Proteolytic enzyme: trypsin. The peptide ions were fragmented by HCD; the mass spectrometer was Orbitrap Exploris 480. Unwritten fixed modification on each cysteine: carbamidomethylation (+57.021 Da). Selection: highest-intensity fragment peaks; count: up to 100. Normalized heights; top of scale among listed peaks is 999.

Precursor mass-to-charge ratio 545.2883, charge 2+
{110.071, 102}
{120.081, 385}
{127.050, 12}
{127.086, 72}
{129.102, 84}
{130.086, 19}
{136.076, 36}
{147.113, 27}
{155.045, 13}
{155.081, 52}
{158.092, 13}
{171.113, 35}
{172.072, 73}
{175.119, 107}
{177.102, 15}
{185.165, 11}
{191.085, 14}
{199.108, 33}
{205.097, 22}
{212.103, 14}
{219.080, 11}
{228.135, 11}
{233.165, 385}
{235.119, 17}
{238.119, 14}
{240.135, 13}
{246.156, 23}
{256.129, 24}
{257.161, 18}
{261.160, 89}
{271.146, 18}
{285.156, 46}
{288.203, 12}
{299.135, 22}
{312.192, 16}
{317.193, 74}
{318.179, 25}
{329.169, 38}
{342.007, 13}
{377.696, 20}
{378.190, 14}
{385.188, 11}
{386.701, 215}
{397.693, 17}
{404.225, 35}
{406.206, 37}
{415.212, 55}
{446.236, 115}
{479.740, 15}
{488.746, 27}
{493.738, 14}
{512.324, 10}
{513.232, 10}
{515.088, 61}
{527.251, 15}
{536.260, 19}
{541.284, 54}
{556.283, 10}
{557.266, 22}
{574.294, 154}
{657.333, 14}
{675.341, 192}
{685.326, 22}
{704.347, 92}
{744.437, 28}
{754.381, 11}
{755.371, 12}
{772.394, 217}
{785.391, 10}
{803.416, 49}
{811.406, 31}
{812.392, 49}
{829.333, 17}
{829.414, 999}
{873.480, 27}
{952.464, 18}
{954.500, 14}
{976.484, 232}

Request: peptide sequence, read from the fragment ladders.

The precursor at m/z 545.2883 with charge 2+ has a neutral mass of 1088.562 Da.

y ions read from the C-terminal end; the starting point is water plus a proton (19.018):
y1 175.119: +156.101 = R
y2 246.156: +71.037 = A
y3 317.193: +71.037 = A
y4 446.236: +129.043 = E
y5 574.294: +128.058 = Q
y6 675.341: +101.047 = T
y7 772.394: +97.053 = P
y8 829.414: +57.020 = G
y9 976.484: +147.070 = F
End of the y ladder to MH+: 113.09 = L/I

b ions: N-terminus first, starting mass one proton (1.007):
b2 261.160: +260.153 = a gap (could be F + L/I, in either order)
b3 318.179: +57.019 = G

The peptide in the match is IFGPTQEAAR, at 1088.561 Da by calculation. Note that the steps do not separate L from I.

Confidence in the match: 99%
Labelled peaks:
- 829.414: y8
- 233.165: a2
- 120.081: immonium F
- 976.484: y9
- 772.394: y7
- 386.701: y7^2
- 675.341: y6
- 574.294: y5
- 446.236: y4
- 175.119: y1
- 261.160: b2
- 317.193: y3
- 127.086: internal GP-CO
- 415.212: y8^2
- 155.081: internal GP
- 812.392: y8-NH3
- 329.169: y6-H2O^2
- 406.206: y8-H2O^2
- 171.113: internal PT-CO
- 199.108: internal PT
- 811.406: y8-H2O
- 488.746: y9^2
- 318.179: b3
- 256.129: internal GPT
- 246.156: y2
- 557.266: y5-NH3
- 205.097: internal FG
- 377.696: y7-H2O^2
- 479.740: y9-H2O^2
- 177.102: internal FG-CO
- 657.333: y6-H2O
- 238.119: internal GPT-H2O
- 378.190: y7-NH3^2
- 158.092: y1-NH3
- 755.371: b7-H2O
- 754.381: y7-H2O
- 556.283: y5-H2O